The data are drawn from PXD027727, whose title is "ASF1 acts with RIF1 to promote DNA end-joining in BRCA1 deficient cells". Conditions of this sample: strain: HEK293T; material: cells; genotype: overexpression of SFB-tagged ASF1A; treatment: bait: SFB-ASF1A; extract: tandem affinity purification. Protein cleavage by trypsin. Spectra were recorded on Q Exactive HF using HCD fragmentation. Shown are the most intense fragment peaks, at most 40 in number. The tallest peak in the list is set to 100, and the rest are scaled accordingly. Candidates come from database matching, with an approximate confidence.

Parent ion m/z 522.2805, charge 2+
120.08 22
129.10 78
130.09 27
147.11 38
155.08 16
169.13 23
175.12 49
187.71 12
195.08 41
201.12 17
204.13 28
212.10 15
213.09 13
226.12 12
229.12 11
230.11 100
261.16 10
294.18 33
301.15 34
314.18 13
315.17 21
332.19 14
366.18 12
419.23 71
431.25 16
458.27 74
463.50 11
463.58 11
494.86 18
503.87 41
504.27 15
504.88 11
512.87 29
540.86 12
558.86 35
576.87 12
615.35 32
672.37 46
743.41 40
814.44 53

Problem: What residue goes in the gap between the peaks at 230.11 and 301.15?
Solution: The gap equals 71.04 and corresponds to alanine (A), which has a residue mass of 71.04.

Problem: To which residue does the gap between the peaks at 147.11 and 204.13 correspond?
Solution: The difference is 57.02, which corresponds to glycine (G), residue mass 57.02.

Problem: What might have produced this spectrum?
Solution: TQAAGPVSQGK
Probability correct: 99%

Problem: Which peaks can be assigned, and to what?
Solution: 147.11 is y1; 204.13 is y2; 332.19 is y3; 419.23 is y4; 615.35 is y6; 672.37 is y7; 743.41 is y8; 814.44 is y9; 230.11 is b2; 301.15 is b3; 129.10 is y1-H2O; 130.09 is y1-NH3; 314.18 is y3-H2O; 315.17 is y3-NH3; 212.10 is b2-H2O; 213.09 is b2-NH3; 155.08 is GP internal; 226.12 is AGP internal

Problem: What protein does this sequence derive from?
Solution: Histone acetyltransferase p300 (EP300, Q09472), residues 1890 to 1900.

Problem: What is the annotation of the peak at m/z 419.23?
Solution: What appears at m/z 419.23 is y4, namely the last 4 residues (SQGK), charge 1+.